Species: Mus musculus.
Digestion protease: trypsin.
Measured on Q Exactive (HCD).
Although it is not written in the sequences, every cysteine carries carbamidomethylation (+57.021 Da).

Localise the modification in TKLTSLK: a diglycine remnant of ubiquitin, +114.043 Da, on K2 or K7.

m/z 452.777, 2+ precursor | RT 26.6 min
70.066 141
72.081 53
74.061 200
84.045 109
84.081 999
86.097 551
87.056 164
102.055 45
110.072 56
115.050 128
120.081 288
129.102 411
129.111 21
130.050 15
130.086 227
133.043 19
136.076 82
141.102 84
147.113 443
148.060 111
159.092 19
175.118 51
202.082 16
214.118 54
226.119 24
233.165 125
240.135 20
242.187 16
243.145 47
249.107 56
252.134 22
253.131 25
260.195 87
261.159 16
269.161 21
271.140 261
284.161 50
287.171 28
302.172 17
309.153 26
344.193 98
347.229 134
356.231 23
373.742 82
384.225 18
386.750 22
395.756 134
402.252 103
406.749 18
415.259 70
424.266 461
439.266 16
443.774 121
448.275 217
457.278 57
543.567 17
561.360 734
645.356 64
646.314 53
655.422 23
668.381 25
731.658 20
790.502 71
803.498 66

The site is K2, and the peptide is written TK[GG]LTSLK. Checked against y1 at 147.113, y4 at 448.275 and y5 at 561.360: K2 fits, no fit for K7.

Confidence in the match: 99%
Ion assignments:
147.11,y1
260.20,y2
347.23,y3
448.28,y4
561.36,y5
803.50,y6
402.25,y6++
344.19,b2
457.28,b3
645.36,b5
129.10,y1-H2O
130.09,y1-NH3
242.19,y2-H2O
439.27,b3-H2O
74.06,a1
443.77,precursor-H2O++
284.16,internal LTS-H2O
302.17,internal LTS
356.23,internal K[GG]L
84.08,K-NH3 immonium
86.10,L/I immonium